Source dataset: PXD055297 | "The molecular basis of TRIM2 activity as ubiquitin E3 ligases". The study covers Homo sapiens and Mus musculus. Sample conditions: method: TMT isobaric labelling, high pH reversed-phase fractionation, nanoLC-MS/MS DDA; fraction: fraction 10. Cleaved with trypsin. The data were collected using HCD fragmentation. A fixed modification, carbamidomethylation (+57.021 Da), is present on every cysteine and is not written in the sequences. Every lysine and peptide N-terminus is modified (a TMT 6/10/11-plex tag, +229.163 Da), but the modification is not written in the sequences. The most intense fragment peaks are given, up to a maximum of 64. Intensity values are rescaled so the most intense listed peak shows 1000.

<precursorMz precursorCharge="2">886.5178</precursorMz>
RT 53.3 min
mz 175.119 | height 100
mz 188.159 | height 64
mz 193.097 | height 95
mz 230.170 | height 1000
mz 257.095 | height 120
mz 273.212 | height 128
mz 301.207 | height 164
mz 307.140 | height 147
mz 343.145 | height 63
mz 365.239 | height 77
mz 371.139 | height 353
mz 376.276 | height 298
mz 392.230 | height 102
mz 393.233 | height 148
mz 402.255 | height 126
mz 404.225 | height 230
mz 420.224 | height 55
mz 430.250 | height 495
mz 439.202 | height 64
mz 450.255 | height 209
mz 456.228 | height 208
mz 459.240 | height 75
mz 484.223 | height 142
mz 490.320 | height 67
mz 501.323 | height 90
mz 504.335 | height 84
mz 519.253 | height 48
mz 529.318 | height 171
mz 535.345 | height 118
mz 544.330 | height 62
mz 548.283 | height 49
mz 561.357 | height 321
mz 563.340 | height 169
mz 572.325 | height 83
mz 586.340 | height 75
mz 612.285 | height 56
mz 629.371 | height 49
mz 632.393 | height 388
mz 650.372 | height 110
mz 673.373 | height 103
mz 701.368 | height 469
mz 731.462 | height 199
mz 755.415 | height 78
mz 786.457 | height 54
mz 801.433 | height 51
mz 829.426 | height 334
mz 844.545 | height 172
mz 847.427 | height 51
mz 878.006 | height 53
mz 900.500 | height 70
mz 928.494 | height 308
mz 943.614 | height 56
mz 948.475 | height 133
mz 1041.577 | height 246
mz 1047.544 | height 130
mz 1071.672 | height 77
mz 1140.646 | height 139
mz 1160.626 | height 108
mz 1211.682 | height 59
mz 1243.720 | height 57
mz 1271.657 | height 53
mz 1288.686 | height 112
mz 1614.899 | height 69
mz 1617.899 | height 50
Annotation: 376.276: y1, 504.335: y2, 561.357: y3, 632.393: y4, 731.462: y5, 844.545: y6, 943.614: y7, 1071.672: y8, 1243.720: y10, 301.207: b1, 430.250: b2, 529.318: b3, 586.340: b4, 701.368: b5, 829.426: b6, 928.494: b7, 1041.577: b8, 1140.646: b9, 1211.682: b10, 544.330: y3-NH3, 273.212: a1, 402.255: a2, 501.323: a3, 673.373: a5, 801.433: a6, 900.500: a7, 878.006: precursor-NH3(2+), 230.170: tag ion
Likeliest peptide: AEVGDQVLVAGQK
Probability correct: 99%
Close rivals: -
PTMs: only the fixed ones | Elemental formula: C72[13C]8H136N18[15N]2O24 | Error: -2.0 ppm | Explained intensity: 60% | Backbone bonds with an ion: 12 of 12 | Residues the ladder does not order: none